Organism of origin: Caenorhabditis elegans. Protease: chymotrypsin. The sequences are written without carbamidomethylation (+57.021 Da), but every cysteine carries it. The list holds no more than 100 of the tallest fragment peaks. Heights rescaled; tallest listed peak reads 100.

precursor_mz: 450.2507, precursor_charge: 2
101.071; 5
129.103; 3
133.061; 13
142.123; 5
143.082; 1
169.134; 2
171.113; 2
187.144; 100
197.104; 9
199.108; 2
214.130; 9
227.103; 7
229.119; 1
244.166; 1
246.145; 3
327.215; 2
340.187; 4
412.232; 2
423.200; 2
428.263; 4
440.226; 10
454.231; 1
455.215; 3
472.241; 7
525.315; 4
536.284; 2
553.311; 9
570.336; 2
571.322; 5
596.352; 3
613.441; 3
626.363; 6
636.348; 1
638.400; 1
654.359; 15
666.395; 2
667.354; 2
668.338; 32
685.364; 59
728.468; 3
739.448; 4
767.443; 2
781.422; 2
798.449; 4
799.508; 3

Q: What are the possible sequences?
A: TIGRPELN
Assignment confidence: 99%

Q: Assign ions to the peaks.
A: y1 (133.06), int. IG (171.11), a2 (187.14), int. PE-28 (199.11), int. GR (214.13), int. PE (227.10), y2-17 (229.12), a3 (244.17), y2 (246.15), int. IGR (327.22), int. PEL (340.19), b4 (428.26), int. GRPE (440.23), y4-18 (454.23), y4-17 (455.22), y4 (472.24), b5 (525.32), a6 (626.36), b6-18 (636.35), b6 (654.36), y6-18 (667.35), y6-17 (668.34), y6 (685.36), a7 (739.45), b7 (767.44), y7-17 (781.42), y7 (798.45)

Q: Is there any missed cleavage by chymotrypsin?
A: 1 missed: after L7.

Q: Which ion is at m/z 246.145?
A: Assignment for m/z 246.145: y2, i.e. the last 2 residues (LN), charge 1+.